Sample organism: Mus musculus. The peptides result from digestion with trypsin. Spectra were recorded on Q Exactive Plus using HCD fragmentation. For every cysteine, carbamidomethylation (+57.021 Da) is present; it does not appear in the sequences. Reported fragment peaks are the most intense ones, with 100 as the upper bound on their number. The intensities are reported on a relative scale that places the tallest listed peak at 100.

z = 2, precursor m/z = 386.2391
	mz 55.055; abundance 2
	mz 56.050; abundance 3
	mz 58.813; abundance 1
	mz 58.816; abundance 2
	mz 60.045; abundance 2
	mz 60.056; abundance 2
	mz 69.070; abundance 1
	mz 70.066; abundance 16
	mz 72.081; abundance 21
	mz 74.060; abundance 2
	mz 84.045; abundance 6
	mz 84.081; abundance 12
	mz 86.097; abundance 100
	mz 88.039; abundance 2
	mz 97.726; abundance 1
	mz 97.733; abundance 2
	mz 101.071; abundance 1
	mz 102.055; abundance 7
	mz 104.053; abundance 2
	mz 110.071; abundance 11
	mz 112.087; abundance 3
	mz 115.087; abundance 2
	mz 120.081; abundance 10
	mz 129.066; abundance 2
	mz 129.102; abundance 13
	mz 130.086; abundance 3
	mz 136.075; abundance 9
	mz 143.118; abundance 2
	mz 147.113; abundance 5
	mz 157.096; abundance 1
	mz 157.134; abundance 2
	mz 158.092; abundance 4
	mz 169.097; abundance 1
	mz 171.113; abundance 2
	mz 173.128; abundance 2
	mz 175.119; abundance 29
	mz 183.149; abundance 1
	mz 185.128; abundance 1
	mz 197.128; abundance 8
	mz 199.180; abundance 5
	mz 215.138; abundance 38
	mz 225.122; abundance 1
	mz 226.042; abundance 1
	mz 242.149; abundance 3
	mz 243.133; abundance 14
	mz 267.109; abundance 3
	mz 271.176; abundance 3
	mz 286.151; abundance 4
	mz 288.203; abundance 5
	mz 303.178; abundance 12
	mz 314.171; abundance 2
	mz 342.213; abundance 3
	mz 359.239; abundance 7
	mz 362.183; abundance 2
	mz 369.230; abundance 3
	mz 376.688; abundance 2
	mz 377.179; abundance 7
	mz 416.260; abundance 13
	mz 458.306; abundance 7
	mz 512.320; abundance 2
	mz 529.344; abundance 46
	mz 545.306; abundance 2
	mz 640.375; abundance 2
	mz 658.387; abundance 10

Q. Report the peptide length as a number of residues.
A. 7 amino acid residues.

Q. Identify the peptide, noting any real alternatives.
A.
  LEAVALR (confidence 0.99)

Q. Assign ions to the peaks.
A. 86.097 -> L/I immonium | 529.344 -> y5 | 215.138 -> a2 | 175.119 -> y1 | 72.081 -> V immonium | 243.133 -> b2 | 658.387 -> y6 | 359.239 -> y3 | 458.306 -> y4 | 102.055 -> E immonium | 84.045 -> E-H2O immonium | 288.203 -> y2 | 158.092 -> y1-NH3 | 342.213 -> y3-NH3 | 242.149 -> internal AVA | 112.087 -> R-NH3 immonium | 271.176 -> y2-NH3 | 143.118 -> internal AV-CO | 171.113 -> internal AV | 157.134 -> internal AL-CO | 512.320 -> y5-NH3 | 640.375 -> y6-H2O | 314.171 -> b3 | 225.122 -> b2-H2O | 185.128 -> internal AL

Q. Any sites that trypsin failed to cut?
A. The peptide contains none.

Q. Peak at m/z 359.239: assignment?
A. The ion y3 accounts for m/z 359.239: the last 3 residues (ALR), charge 1+.

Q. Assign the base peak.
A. m/z: 86.097 | Ion: L/I immonium | Description: the immonium ion of leucine or isoleucine

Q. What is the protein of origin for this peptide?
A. Sorting nexin-30 (Snx30, Q8CE50), residues 355 to 361.